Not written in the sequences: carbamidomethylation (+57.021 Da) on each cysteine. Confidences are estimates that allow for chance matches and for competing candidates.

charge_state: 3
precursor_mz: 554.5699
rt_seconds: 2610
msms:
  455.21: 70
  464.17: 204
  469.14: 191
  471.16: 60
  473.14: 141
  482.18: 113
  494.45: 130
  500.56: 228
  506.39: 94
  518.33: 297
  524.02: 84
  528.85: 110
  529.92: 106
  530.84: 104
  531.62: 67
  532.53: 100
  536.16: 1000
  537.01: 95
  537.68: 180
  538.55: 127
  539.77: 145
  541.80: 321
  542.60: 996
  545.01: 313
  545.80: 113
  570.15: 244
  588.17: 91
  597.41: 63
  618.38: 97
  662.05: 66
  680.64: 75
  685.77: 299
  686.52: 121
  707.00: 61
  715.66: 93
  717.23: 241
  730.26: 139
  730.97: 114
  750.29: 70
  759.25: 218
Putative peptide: GSSWHETCFTCQR[Label:13C(6)], possible
Peak labels: y3 (469.14); b8++ (473.14); y4 (570.15); b10++ (597.41); y10++ (715.66); y5 (717.23); y11-H2O++ (750.29); y11++ (759.25)

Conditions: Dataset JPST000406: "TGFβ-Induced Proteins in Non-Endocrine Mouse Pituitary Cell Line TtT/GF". The sample comes from Mus musculus. The study asks which proteins are induced by TGFβ in the mouse pituitary cell line TtT/GF, which has folliculostellate and pericyte-like properties. SILAC was used: vehicle-treated cells in light medium were mixed with heavy-labelled cells treated with TGFβ or with the TGFβ receptor I inhibitor SB431542, in three experiments, with fractionated samples measured twice. Experimental condition: strain: TtT/GF; material: cultured cells; silac mix: vehicle (light) and SB431542 TGFβ receptor I inhibitor (heavy); fraction: fraction 16. enzyme=trypsin. Analysis was carried out on LTQ Orbitrap. Fragment tolerance: 0.5 m/z.